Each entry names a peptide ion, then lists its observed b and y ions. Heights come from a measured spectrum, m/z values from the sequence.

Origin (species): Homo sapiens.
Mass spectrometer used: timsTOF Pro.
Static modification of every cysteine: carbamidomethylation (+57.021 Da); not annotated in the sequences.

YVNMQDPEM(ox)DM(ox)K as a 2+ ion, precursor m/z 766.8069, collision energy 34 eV
377.182; 73 b3 / 636.281; 100 b5 / 751.308; 58 b6 / 782.306; 76 y6 / 897.333; 32 y7 / 1025.391; 35 y8 / 1270.475; 79 y10

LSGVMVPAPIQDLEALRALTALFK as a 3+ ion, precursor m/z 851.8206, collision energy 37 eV
357.213; 74 b4 / 407.265; 83 y3 / 488.254; 61 b5 / 900.025; 59 y16(2+) / 931.514; 36 b18(2+) / 984.070; 76 y18(2+) / 1099.124; 100 y20(2+)

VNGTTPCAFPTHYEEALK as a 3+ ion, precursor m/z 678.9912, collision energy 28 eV
260.197; 49 y2 / 271.140; 31 b3 / 372.188; 26 b4 / 376.695; 31 y6(2+) / 544.275; 42 y9(2+) / 617.809; 36 y10(2+) / 653.327; 46 y11(2+) / 730.319; 52 b7 / 733.343; 20 y12(2+) / 752.383; 32 y6
781.869; 100 y13(2+) / 801.356; 18 b8 / 832.393; 89 y14(2+) / 882.917; 56 y15(2+) / 889.441; 44 y7 / 911.427; 44 y16(2+) / 948.424; 12 b9 / 968.449; 31 y17(2+) / 990.489; 17 y8 / 1087.542; 27 y9
1305.647; 35 y11

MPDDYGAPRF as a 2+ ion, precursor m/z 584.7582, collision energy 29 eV
344.127; 100 b3 / 547.299; 72 y5 / 710.362; 44 y6 / 825.389; 66 y7 / 940.416; 61 y8 / 1037.469; 71 y9